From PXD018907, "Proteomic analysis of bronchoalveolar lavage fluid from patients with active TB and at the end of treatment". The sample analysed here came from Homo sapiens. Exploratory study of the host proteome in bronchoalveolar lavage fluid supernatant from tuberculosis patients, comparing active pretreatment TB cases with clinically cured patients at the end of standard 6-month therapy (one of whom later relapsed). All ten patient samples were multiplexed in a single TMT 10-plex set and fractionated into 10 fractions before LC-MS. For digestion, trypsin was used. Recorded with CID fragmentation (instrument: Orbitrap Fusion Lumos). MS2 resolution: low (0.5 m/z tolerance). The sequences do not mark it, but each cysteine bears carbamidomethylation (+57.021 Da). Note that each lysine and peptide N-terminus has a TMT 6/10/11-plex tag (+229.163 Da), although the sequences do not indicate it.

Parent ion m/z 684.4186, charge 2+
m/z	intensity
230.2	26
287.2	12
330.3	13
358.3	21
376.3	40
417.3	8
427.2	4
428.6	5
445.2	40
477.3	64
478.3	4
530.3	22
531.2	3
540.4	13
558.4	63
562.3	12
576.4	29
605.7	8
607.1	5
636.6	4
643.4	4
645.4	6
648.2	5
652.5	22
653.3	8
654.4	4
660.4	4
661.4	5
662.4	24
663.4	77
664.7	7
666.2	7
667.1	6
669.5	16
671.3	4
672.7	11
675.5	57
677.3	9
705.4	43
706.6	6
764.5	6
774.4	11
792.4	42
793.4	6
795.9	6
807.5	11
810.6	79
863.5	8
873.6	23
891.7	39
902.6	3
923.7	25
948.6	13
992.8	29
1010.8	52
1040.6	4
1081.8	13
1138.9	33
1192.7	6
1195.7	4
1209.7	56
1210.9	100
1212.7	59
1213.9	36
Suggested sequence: GASLFSVTK (confidence 0.99)
Modified residues: only the fixed ones
Elemental formula: C57[13C]8H108N12[15N]2O17
Bonds covered: 8 of 8
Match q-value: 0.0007
Peptide ends: one end was not made by the enzyme
Residues whose order the peaks leave open: none
Ions assigned: 287.2 (b1) | 330.3 (a2) | 358.3 (b2) | 376.3 (y1) | 417.3 (a3) | 427.2 (b3-H2O) | 445.2 (b3) | 477.3 (y2) | 478.3 (y2 isotope) | 530.3 (a4) | 540.4 (b4-H2O) | 558.4 (b4) | 576.4 (y3) | 645.4 (y4-H2O) | 663.4 (y4) | 675.5 (prec-H2O(2+)) | 705.4 (b5) | 706.6 (b5 isotope) | 764.5 (a6) | 774.4 (b6-H2O) | 792.4 (b6) | 810.6 (y5) | 863.5 (a7) | 873.6 (b7-H2O) | 891.7 (b7) | 923.7 (y6) | 992.8 (b8 or y7-H2O) | 1010.8 (y7) | 1081.8 (y8)